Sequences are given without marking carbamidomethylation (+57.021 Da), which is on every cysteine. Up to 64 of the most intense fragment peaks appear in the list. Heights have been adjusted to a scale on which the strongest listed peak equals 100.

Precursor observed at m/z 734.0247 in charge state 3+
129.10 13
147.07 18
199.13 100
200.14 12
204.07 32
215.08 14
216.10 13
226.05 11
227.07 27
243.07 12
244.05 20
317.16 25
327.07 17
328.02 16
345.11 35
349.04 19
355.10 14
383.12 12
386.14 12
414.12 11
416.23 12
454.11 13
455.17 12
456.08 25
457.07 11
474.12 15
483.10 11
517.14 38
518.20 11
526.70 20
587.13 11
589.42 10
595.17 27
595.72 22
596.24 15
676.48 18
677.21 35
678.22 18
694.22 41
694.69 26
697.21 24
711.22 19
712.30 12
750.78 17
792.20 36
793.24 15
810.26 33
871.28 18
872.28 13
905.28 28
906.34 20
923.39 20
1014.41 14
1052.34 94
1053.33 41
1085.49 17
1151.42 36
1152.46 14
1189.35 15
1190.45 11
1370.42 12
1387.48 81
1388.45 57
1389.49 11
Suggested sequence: LLETNEIPTHFIDCPASDK
Chance of being right: 99%
Modifications: only the fixed ones; Theoretical neutral mass: 2199.0518 Da; Bonds covered: 12 of 18; Residues the ladder does not order: T4-E6, P8-T9, P15-A16, S17-D18
Assigned peaks:
y1: 147.07
a2: 199.13
b2: 227.07
y2-H2O: 244.05
y3: 349.04
y5: 517.14
y5 13C: 518.20
y9^2+: 526.70
y10^2+: 595.17
y6: 677.21
y6 13C: 678.22
y12^2+: 694.22
y13^2+: 750.78
y7: 792.20
y7 13C: 793.24
y8: 905.28
y8 13C: 906.34
y16^2+: 923.39
y9: 1052.34
y9 13C: 1053.33
y10: 1189.35
y10 13C: 1190.45
y12: 1387.48
y12 13C: 1388.45

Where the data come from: The material is from Trichodesmium erythraeum IMS101. The protease used was trypsin. Instrument | Orbitrap Fusion. Fragment m/z values are accurate only to about 0.5.